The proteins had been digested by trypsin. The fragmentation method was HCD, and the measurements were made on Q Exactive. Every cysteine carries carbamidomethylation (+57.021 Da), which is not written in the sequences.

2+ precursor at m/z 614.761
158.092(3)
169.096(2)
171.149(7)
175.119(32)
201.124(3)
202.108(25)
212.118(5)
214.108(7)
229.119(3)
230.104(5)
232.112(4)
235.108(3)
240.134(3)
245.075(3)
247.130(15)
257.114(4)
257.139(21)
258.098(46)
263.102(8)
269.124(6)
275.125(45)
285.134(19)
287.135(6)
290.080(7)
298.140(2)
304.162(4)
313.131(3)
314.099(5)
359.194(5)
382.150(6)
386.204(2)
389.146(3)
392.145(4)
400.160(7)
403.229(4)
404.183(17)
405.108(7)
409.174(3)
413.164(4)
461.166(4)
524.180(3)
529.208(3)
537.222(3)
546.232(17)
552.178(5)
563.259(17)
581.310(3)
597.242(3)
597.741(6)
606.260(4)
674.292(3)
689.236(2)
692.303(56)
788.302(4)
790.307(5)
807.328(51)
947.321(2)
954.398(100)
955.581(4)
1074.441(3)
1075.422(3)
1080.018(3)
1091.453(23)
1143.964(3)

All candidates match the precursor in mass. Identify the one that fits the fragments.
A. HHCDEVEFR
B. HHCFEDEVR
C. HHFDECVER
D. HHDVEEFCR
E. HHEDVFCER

Result: C, HHFDECVER. In terms of matched b and y ions, the counts are 5 for A, 6 for B, 11 for C, 5 for D and 6 for E.

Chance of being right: 0.99
Identified fragments: 954.398: y7, 692.303: y5, 807.328: y6, 275.125: b2, 175.119: y1, 1091.453: y8, 257.139: int. HF-CO, 285.134: int. HF, 404.183: b3-H2O, 546.232: y8++, 563.259: y4, 247.130: a2, 263.102: int. FD, 405.108: int. DEC, 400.160: int. HFD, 290.080: int. EC, 287.135: y2-NH3, 790.307: y6-NH3, 552.178: int. FDEC, 304.162: y2, 403.229: y3, 392.145: int. FDE, 257.114: b2-H2O, 158.092: y1-NH3, 229.119: int. VE, 674.292: y5-H2O, 201.124: int. VE-CO, 235.108: int. FD-CO, 245.075: int. DE, 1074.441: y8-NH3, 537.222: b4, 389.146: int. ECV, 386.204: y3-NH3